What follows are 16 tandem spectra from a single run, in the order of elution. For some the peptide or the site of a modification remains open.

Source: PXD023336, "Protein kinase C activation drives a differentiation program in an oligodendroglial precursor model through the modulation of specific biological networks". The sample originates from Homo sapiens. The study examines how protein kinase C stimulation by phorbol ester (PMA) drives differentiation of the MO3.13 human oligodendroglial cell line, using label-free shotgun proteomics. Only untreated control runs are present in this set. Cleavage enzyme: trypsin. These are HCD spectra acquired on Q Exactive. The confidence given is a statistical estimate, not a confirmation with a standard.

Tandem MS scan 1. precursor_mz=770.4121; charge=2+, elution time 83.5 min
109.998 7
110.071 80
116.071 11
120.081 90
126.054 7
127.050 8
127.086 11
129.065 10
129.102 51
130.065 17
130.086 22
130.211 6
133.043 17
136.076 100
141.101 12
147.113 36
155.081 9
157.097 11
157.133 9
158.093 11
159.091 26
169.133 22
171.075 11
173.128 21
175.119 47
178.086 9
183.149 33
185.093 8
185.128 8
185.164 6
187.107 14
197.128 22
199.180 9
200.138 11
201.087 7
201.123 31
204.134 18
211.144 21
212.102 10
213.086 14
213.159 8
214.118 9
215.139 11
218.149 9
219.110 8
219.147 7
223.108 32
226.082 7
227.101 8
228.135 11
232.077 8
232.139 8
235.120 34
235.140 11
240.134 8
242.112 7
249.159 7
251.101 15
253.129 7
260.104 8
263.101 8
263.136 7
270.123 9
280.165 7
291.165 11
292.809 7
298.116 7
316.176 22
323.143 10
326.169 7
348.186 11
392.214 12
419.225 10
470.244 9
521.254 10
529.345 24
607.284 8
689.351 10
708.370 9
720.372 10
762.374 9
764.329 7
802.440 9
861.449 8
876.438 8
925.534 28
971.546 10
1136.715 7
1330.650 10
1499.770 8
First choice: HPVC(+57.02)LLVLGMAGSGK via the M+1 peak 99%
Calculated mass: 1537.8109 Da; Observed mass: 1538.810 Da (M+1 peak); Residues whose order the peaks leave open: H1-P2, V3-L6, V7-L8, G9-M10
Fragment ions: imm(H) at 110.071, y1-H2O at 129.102, y1 at 147.113, b2 at 235.120, y1-NH3 at 130.086, b3-H2O at 316.176, y2 at 204.134, imm(C(cam)) at 133.043, y2-NH3 at 187.107, y3 at 291.165, y4 at 348.186, b9-H2O at 971.546, y5 at 419.225, b6 at 720.372, internal PVC(+57.02)L at 470.244, y7 at 607.284, internal GMA at 260.104

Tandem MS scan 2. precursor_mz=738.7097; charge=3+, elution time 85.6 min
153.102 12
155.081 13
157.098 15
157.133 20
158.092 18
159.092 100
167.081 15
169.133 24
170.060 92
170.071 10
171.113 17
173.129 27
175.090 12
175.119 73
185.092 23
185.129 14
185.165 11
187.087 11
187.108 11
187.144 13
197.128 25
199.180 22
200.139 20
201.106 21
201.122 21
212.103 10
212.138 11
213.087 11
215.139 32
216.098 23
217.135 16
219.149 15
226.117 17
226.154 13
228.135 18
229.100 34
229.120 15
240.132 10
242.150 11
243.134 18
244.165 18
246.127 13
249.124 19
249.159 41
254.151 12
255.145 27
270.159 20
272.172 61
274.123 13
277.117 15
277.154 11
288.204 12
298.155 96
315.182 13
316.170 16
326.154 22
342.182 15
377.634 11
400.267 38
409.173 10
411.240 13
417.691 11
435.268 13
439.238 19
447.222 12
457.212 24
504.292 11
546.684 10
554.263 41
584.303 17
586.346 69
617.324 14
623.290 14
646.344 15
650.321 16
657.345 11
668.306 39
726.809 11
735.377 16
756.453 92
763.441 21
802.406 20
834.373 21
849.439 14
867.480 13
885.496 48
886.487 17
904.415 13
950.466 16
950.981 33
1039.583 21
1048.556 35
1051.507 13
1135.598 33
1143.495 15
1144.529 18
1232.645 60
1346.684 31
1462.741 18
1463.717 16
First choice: WKPPMIDNPSYQ(+0.98)GIWKPR 99%
Calculated mass: 2213.1092 Da; Observed mass: 2213.107 Da; Residues whose order the peaks leave open: W1-K2, M5-D7, G13-I14
Fragment ions: imm(W) at 159.092, b2-NH3 at 298.155, y6 at 756.453, y1 at 175.119, y4 at 586.346, y2 at 272.172, y10 at 1232.645, y7 at 885.496, internal PPMID at 554.263, internal PPMIDN at 668.306, y3 at 400.267, y8 at 1048.556, y9 at 1135.598, y11 at 1346.684, b4²⁺ at 255.145, internal PMID at 457.212, internal PPM at 326.154, internal PPMI at 439.238, b2²⁺ at 158.092, y16²⁺ at 950.466, internal PMI at 342.182, b2 at 315.182

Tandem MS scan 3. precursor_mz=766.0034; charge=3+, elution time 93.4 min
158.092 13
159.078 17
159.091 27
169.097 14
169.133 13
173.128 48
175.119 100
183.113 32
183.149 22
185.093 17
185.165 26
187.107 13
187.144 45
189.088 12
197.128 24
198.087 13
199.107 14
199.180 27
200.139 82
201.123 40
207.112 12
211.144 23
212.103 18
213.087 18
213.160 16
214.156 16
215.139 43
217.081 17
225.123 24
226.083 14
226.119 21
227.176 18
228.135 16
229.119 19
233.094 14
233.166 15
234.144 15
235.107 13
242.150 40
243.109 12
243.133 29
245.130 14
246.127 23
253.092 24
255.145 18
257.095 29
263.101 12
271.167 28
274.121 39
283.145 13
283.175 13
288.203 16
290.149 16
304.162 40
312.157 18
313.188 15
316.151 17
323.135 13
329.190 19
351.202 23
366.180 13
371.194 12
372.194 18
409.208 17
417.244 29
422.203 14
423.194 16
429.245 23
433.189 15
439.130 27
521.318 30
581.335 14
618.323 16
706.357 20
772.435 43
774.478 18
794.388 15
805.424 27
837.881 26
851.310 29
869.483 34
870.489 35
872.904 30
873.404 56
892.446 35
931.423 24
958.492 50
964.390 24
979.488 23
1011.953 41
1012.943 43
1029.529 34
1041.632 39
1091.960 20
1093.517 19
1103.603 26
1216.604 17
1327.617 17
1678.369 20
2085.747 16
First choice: LC(+57.02)YDAFTENMAGENQLLER plus a sodium ion in place of a proton (+21.982 Da), site not determined 90%
Observed mass: 2294.988 Da
Fragment ions: y1 at 175.119, y15²⁺ isotope at 873.404, y8 at 958.492, y6 at 772.435, y17²⁺ at 1011.953, y2 at 304.162, b2 at 274.121, y9 at 1029.529, y15²⁺ at 872.904, y3 at 417.244, a2 at 246.127, y18²⁺ at 1091.960, y1-NH3 at 158.092

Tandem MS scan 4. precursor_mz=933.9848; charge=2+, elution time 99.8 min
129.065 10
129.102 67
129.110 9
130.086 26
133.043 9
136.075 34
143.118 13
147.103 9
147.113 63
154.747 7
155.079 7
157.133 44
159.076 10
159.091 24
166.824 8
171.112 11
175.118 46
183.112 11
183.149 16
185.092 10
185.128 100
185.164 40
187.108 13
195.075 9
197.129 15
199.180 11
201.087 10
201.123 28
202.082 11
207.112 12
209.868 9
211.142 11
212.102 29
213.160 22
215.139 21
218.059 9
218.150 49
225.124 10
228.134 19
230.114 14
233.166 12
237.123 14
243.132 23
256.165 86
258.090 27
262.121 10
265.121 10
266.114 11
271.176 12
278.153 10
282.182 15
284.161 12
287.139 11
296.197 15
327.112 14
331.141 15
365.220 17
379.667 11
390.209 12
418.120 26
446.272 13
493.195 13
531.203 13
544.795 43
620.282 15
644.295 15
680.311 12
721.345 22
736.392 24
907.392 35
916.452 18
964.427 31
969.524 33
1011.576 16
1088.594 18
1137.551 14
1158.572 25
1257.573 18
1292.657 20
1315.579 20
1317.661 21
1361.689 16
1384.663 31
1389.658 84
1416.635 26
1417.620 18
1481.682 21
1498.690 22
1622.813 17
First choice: LAALNPESNTAGLDIFAK and a sodium ion in place of a proton (+21.982 Da), position not fixed by the fragments 90%
Observed mass: 1865.955 Da
Fragment ions: b2 at 185.128, b3 at 256.165, b14 at 1389.658, y1-H2O at 129.102, y1 at 147.113, y2 at 218.150, a2 at 157.133, y13 at 1384.663, internal TAG-H2O at 212.102, y2-NH3 at 201.123, y1-NH3 at 130.086, y11 at 1158.572, y14-NH3 at 1481.682, y3 at 365.220, internal TAG at 230.114

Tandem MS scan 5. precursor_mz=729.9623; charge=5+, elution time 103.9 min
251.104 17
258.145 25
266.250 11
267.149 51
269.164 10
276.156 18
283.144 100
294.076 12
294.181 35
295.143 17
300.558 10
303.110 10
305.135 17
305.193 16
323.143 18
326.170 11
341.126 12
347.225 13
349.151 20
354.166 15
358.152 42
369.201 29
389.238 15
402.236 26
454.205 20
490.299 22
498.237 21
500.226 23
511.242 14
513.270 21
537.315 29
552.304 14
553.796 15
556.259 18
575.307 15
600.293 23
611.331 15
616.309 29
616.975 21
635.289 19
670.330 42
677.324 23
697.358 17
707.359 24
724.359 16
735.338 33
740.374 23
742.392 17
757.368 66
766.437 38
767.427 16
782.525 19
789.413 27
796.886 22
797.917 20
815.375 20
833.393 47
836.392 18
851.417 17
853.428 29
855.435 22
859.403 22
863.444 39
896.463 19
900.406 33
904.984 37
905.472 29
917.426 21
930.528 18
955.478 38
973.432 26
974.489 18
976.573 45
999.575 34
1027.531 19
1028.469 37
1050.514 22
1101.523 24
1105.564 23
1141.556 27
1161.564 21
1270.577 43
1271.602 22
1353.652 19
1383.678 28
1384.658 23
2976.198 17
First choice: YFWGNLPGMNRPLASTVNDKLELQEC(+57.02)LEHGR via the M+1 peak 75% / YFWGNLPGMNRPLASTVN(+0.98)DKLELQEC(+57.02)LEHGR 10%
Observed mass: 3644.775 Da (M+1 peak)
Fragment ions under the best match: a2 at 283.144, y10 at 1270.577, y25³⁺ at 955.478, y8 at 1028.469, y7 at 900.406, y3 at 369.201, y11 at 1383.678, y9 at 1141.556, y4 at 498.237, b8-H2O at 917.426, y5 at 611.331

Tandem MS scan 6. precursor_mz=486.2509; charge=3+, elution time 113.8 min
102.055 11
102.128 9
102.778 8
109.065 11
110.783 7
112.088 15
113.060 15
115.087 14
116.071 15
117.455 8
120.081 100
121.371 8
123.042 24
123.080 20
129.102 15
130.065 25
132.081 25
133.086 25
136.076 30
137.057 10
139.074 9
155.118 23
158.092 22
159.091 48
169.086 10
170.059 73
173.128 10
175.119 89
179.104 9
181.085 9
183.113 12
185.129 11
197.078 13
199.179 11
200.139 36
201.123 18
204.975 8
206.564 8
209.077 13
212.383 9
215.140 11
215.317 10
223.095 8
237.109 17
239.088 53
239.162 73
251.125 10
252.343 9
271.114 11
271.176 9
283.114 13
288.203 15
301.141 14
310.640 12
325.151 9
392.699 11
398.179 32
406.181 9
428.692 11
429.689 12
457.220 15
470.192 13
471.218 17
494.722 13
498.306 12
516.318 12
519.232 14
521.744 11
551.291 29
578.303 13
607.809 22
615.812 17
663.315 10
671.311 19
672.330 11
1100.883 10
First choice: LELLAAYEEVIR with a calcium ion in place of two protons (+37.947 Da) (unlocalised) 90%
Observed mass: 1455.731 Da
Fragment ions: y1 at 175.119, imm(Y) at 136.076, y1-NH3 at 158.092, y10²⁺ at 607.809, imm(R-NH3) at 112.088, y2 at 288.203, y8²⁺ at 494.722, y4 at 516.318, y4-H2O at 498.306, imm(E) at 102.055, y11²⁺ at 672.330, a2 at 215.140, y2-NH3 at 271.176

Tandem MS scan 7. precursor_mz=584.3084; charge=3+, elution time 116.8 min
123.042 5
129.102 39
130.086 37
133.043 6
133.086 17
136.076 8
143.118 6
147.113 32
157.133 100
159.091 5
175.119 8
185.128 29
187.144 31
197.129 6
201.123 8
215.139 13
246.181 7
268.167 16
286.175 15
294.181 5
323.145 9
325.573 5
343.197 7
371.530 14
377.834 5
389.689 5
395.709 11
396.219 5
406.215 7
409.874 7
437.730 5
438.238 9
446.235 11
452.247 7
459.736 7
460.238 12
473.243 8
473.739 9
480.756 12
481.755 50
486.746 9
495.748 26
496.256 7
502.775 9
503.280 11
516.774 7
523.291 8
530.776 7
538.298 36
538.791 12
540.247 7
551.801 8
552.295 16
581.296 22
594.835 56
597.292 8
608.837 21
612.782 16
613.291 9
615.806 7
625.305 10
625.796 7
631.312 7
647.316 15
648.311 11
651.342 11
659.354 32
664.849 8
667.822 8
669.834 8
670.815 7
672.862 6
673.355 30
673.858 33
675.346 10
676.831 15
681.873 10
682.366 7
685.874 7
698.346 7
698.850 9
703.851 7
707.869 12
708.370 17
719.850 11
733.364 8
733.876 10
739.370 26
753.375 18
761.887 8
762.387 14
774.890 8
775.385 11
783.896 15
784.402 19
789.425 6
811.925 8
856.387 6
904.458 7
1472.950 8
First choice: AITIAGIPQSIIEC(+57.02)VK with a calcium ion in place of two protons (+37.947 Da) (unlocalised) 40%
Observed mass: 1749.903 Da
Fragment ions: a2 at 157.133, y1-H2O at 129.102, y1-NH3 at 130.086, y1 at 147.113, b2 at 185.128, y14²⁺ isotope at 784.402, b3-H2O at 268.167, y14²⁺ at 783.896, y12²⁺ at 676.831, b3 at 286.175, y14-NH3²⁺ at 775.385, y12-H2O²⁺ at 667.822, y14-H2O²⁺ at 774.890, y3 at 406.215, internal TIAG at 343.197, y2 at 246.181, imm(C(cam)) at 133.043

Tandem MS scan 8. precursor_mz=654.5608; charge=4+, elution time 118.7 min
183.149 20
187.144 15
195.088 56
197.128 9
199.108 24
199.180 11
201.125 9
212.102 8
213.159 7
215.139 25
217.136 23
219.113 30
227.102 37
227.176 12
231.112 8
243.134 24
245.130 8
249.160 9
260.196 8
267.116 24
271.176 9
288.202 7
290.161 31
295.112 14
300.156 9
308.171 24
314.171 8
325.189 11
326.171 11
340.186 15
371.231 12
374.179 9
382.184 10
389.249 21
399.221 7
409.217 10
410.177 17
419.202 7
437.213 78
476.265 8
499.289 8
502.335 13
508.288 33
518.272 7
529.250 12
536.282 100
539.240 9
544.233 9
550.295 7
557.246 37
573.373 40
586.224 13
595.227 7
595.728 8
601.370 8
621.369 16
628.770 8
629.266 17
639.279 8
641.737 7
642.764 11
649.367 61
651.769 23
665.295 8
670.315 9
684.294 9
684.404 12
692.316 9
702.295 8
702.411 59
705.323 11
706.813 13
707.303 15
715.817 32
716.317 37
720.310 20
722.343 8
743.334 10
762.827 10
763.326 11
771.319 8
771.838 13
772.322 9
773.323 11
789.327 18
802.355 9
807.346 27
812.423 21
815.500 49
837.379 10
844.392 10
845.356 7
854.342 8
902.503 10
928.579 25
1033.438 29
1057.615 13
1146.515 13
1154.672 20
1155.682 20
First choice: HGLEVIYMIEPIDEYC(+57.02)VQQLK with a calcium ion in place of two protons (+37.947 Da) (unlocalised) 40%
Observed mass: 2614.214 Da
Fragment ions: b5 at 536.282, b4 at 437.213, b6 at 649.367, b2 at 195.088, y11²⁺ isotope at 716.317, a5 at 508.288, y11²⁺ at 715.817, b3-H2O at 290.161, b4²⁺ at 219.113, b3 at 308.171, b7 at 812.423, a6 at 621.369, y11-NH3²⁺ at 707.303, internal IEP at 340.186, y11-H2O²⁺ at 706.813, y3-NH3 at 371.231, internal PID at 326.171, b6²⁺ at 325.189, a4 at 409.217, internal GLE at 300.156, y8-H2O²⁺ at 544.233, y2 at 260.196, y4-NH3 at 499.289, b5-H2O at 518.272, internal GLEV at 399.221, b4-H2O at 419.202

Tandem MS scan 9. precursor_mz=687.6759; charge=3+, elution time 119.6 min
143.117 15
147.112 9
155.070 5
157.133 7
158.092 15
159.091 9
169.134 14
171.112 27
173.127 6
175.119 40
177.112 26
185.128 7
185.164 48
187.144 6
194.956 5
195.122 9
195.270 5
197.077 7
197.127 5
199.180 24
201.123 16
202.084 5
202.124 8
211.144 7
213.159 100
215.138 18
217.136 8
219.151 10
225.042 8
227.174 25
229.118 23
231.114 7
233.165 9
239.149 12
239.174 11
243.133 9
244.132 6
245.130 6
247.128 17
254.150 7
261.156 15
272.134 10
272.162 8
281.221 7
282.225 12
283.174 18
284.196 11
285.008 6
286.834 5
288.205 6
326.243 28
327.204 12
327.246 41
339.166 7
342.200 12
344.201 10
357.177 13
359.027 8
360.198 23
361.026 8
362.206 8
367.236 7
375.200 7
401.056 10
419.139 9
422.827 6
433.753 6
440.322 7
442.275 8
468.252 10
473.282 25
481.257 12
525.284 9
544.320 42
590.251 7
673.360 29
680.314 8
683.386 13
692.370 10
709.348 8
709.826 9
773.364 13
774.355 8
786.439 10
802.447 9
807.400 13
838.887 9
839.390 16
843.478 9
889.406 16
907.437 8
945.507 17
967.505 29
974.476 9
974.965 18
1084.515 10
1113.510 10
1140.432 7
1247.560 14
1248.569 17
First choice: LGLTMQYPEGYLEALANR with a sodium ion in place of a proton (+21.982 Da); the site is not settled 90%
Observed mass: 2060.006 Da
Fragment ions: y5 at 544.320, y1 at 175.119, y6 at 673.360, b2 at 171.112, y4 at 473.282, y3 at 360.198, y15²⁺ at 889.406, y14²⁺ isotope at 839.390, a2 at 143.117, y1-NH3 at 158.092, y13²⁺ at 773.364, b7 at 807.400, b3 at 284.196, y7 at 786.439, y2-NH3 at 272.134, y14²⁺ at 838.887, y17²⁺ at 974.476, y12²⁺ at 709.348, internal GLT at 272.162, internal GLT-H2O at 254.150, b4-H2O at 367.236

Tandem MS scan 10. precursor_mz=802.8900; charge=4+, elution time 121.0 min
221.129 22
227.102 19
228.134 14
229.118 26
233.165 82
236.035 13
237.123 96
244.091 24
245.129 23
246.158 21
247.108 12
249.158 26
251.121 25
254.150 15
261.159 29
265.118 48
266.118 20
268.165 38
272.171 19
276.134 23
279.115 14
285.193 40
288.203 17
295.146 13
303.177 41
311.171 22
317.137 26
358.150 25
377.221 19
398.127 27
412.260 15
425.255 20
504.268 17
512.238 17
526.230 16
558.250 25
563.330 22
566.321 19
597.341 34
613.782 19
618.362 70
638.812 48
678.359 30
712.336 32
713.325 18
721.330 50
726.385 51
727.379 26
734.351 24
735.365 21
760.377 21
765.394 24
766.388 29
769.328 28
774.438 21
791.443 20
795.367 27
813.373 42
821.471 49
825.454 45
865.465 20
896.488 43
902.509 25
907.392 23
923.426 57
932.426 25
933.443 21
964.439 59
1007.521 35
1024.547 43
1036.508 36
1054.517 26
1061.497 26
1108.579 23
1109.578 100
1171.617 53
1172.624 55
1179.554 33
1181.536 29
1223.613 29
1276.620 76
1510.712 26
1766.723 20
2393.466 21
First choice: RC(+57.02)PSGPGTFTFQTAQGN(+0.98)DIFQAVETAIHR via the M+1 peak 40% / RC(+57.02)PSGPGTFTFQTAQGNDIFQAVETAIHR via the M+2 peak 30% / RC(+57.02)PSGPGTFTFQ(+0.98)TAQGNDIFQAVETAIHR via the M+1 peak 10% / RC(+57.02)PSGPGTFTFQTAQ(+0.98)GNDIFQAVETAIHR via the M+1 peak 10%
Observed mass: 3207.531 Da (M+1 peak)
Fragment ions under the best match: y10 isotope at 1172.624, y10 at 1171.617, y6 at 726.385, y7 at 825.454, y9 at 1024.547, y8 at 896.488, b8 at 813.373, y9-NH3 at 1007.521, y5 at 597.341, b2 at 317.137, b5 at 558.250, y3 at 425.255, y9-NH3²⁺ at 504.268, y2-NH3 at 295.146

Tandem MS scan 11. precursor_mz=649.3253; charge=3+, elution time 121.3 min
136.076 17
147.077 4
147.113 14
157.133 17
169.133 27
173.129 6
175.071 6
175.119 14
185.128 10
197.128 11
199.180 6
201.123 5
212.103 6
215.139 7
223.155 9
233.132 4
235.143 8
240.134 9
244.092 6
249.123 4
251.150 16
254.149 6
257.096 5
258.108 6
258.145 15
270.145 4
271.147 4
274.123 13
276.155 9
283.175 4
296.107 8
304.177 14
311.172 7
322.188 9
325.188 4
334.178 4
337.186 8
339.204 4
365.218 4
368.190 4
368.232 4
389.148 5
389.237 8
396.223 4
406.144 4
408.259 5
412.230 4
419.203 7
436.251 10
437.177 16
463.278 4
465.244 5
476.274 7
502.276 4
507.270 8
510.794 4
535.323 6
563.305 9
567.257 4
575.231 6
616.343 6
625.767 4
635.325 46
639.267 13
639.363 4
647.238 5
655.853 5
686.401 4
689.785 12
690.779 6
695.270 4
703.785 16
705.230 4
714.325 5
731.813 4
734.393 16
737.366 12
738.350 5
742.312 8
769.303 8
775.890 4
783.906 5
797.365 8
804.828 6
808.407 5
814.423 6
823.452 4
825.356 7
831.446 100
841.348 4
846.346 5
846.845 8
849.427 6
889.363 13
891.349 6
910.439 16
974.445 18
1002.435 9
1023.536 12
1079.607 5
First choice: LAMQEFM(+15.99)ILPVGAANFR with a sodium ion in place of a proton (+21.982 Da); the site is not settled 80% / LAM(+15.99)QEFMILPVGAANFR and a sodium ion in place of a proton (+21.982 Da), position not fixed by the fragments 10%
Observed mass: 1944.954 Da
Fragment ions under the best match: y8 at 831.446, y6 at 635.325, a8 at 974.445, a2 at 157.133, y7 at 734.393, y2-H2O at 304.177, y1 at 175.119, b7 at 889.363, b2 at 185.128, b8 at 1002.435, y2 at 322.188, b6 at 742.312, y4 at 507.270, y3-NH3 at 419.203, b7-CH4SO at 825.356, internal PVG at 254.149, y8-NH3 at 814.423, a6 at 714.325, internal PVGAA at 396.223, internal PVGA at 325.188

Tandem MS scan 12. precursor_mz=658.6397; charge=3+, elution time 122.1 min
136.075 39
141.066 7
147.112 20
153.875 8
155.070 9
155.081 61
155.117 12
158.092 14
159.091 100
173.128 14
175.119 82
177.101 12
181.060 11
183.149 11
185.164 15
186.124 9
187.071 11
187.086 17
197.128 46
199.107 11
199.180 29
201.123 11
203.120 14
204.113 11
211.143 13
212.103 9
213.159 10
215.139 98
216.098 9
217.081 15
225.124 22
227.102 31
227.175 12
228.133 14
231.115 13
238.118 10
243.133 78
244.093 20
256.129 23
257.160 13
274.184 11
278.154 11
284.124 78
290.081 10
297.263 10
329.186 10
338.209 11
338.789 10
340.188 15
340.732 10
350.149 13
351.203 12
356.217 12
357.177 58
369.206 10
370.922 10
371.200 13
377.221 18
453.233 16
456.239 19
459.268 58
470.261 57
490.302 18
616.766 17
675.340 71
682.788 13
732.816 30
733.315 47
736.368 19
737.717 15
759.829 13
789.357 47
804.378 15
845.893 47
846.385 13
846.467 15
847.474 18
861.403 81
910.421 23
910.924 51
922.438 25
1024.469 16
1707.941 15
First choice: no confident match
Observed mass: 1972.897 Da

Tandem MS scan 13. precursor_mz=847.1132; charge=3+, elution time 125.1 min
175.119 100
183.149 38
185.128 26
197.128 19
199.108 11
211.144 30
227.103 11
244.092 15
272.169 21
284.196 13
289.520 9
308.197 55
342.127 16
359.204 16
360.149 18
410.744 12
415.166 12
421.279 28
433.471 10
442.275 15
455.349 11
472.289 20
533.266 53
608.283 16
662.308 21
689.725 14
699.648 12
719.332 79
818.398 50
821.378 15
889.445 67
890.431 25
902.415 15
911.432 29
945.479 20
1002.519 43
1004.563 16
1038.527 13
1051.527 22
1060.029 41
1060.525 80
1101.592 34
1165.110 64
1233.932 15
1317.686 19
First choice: LPPLPVTPGMEGAGVVIAVGEGVSDR plus a sodium ion in place of a proton (+21.982 Da), site not determined 40%
Observed mass: 2538.318 Da
Fragment ions: y1 at 175.119, y22²⁺ isotope at 1060.525, y7 at 719.332, y9 at 889.445, b3 at 308.197, y5 at 533.266, y8 at 818.398, y10 at 1002.519, y22²⁺ at 1060.029, a2 at 183.149, y11 at 1101.592, b2 at 211.144, y19²⁺ at 911.432, b4 at 421.279, internal IA at 185.128, y6 at 662.308, internal PV at 197.128, y3-NH3 at 360.149, internal GEG at 244.092, internal VIA at 284.196, internal TP at 199.108

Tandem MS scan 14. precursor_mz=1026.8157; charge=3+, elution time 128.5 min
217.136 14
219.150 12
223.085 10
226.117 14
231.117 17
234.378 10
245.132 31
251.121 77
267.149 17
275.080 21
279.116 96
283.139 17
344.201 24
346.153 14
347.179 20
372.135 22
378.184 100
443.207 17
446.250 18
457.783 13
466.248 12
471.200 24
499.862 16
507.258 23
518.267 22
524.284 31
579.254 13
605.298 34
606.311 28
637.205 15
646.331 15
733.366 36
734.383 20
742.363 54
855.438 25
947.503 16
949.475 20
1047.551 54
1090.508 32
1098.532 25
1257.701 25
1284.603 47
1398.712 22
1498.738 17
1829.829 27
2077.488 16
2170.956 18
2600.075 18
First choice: MFVMLPC(+57.02)GGVGVDTDTIWNELHSSNAAR via the M+1 peak 90%
Calculated mass: 3076.4205 Da; Observed mass: 3077.425 Da (M+1 peak); Residues whose order the peaks leave open: M1-F2, M4-V12, D13-D15, T16-I17, N19-E20, S24-R28
Fragment ions: b3 at 378.184, b2 at 279.116, a2 at 251.121, y7 at 742.363, y11 at 1284.603, y6 at 605.298, internal ML at 245.132, y16 at 1829.829, y10 at 1098.532, y8 at 855.438, internal VML at 344.201, internal PC(+57.02)GGV at 471.200, internal PC(+57.02)GG at 372.135, y5 at 518.267, internal C(+57.02)GG at 275.080, y13 at 1498.738, internal VM at 231.117, internal ML-CO at 217.136

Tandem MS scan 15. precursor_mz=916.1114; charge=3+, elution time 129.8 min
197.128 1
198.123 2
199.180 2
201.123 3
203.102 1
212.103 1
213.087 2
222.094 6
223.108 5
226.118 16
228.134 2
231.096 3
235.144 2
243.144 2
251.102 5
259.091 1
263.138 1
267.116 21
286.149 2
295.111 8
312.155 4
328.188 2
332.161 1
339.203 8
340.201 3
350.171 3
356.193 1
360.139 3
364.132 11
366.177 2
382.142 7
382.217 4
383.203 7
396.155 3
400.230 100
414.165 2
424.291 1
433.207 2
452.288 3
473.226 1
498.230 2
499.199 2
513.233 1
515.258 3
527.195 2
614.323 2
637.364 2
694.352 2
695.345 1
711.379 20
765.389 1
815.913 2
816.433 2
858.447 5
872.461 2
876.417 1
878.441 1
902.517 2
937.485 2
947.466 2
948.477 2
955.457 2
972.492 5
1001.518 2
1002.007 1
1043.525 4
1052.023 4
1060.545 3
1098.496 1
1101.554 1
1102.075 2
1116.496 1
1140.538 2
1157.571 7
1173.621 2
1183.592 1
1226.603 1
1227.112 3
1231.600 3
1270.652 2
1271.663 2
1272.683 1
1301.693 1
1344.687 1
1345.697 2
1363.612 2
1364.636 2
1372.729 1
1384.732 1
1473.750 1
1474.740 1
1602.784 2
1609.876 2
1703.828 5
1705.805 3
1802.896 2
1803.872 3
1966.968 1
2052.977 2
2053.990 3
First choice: not identified
Observed mass: 2745.312 Da

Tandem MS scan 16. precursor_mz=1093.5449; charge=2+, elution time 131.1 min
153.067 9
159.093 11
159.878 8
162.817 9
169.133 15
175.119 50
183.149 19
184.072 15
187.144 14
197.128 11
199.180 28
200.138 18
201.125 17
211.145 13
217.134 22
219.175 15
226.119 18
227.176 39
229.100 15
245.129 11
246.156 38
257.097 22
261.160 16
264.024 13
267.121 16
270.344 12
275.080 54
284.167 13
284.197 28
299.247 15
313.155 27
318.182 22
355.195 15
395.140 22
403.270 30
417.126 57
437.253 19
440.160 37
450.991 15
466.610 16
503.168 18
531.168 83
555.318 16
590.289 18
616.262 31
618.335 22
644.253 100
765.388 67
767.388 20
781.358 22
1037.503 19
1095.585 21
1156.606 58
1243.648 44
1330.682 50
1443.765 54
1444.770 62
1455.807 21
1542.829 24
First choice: C(+39.99)LC(+57.02)NLVLSSPVAQMLAAEAR 75%
Observed mass: 2185.075 Da
Fragment ions: b5 at 644.253, b4 at 531.168, y14 isotope at 1444.770, y11 at 1156.606, b3 at 417.126, y14 at 1443.765, y13 at 1330.682, y1 at 175.119, y12 at 1243.648, y2 at 246.156, a5 at 616.262, y15 at 1542.829, b2 at 257.097, a2 at 229.100, internal SPVA at 355.195